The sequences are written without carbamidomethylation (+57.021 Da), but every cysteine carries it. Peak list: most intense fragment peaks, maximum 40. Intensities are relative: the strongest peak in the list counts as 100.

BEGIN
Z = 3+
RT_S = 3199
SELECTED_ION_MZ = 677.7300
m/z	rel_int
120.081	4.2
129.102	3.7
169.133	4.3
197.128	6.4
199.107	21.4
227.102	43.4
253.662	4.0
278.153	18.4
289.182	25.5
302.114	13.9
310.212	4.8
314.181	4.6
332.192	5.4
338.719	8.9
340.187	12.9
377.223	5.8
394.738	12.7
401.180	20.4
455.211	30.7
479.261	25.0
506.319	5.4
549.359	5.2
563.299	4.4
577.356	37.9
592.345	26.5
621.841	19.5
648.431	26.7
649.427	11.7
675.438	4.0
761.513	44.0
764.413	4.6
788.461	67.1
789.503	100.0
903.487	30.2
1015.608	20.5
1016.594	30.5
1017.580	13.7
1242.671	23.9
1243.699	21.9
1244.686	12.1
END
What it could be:
  RHIVAVLPEIDPVLFQGK, probability 99%
Mods: none
Formula: C95H155N25O24
Calculated monoisotopic mass: 2030.1677 Da
Explained intensity: 83%
Cleavages seen: 10 of 17
Source protein: N-acetyl-D-glucosamine kinase (NAGK, Q9UJ70)
Residues: 244-261
Taxon: Homo sapiens
Neutral mass: 2030.168 Da
Order taken from the database: R1-V4, P8-E9, P12-V13, Q16-K18
Assigned peaks: y3 (332.192); y4 (479.261); y5 (592.345); y7 (788.461); y7++ (394.738); y8 (903.487); y9 (1016.594); y11 (1242.671); y11++ (621.841); b4 (506.319); b4++ (253.662); b5 (577.356); b5++ (289.182); b6++ (338.719); b7 (789.503); b9 (1015.608); b11 (1243.699); y1-H2O (129.102); y3-H2O (314.181); a5 (549.359); a7 (761.513); PV-CO internal (169.133); PV internal (197.128); PE-CO internal (199.107); PE internal (227.102); VLP internal (310.212); LPE internal (340.187); PEID internal (455.211); Imm-F (120.081)

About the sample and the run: The sample was taken from Homo sapiens. Precursor fragmentation: HCD.